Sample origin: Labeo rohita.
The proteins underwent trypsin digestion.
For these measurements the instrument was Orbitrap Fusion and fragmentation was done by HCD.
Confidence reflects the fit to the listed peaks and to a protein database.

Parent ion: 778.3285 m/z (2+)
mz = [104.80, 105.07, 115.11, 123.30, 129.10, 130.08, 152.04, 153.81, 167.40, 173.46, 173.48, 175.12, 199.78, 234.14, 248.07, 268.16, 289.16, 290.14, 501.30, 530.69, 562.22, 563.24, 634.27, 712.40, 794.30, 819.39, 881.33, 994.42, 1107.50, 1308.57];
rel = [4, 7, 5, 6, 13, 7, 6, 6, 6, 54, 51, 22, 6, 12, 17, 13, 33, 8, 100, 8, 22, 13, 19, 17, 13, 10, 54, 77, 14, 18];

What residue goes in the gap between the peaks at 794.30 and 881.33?
That is a gap of 87.03, so it matches serine (S) (residue mass 87.03).

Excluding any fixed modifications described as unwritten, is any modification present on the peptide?
Yes, carbamidomethylation on C2 and carbamidomethylation on C8.

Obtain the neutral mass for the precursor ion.
Using (m/z − 1.00728) × 2, the mass is 1554.642 Da.

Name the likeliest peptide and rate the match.
SC[+57.0215]SNILSC[+57.0215]AGSEDR 99%

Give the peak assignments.
175.12 → y(1)
248.07 → b(2)
290.14 → y(2)
562.22 → b(5)
563.24 → y(5)
634.27 → y(6)
794.30 → y(7)
881.33 → y(8)
994.42 → y(9)
1107.50 → y(10)
1308.57 → y(12)

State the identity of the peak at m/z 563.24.
At m/z 563.24: y(5), corresponding to the last 5 residues (GSEDR), charge 1+.

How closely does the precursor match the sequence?
Using the theoretical m/z of 778.3274, one obtains an error of +1.4 ppm.

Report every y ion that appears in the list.
y1, y2, y5, y6, y7, y8, y9, y10 and y12.

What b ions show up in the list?
b2 and b5.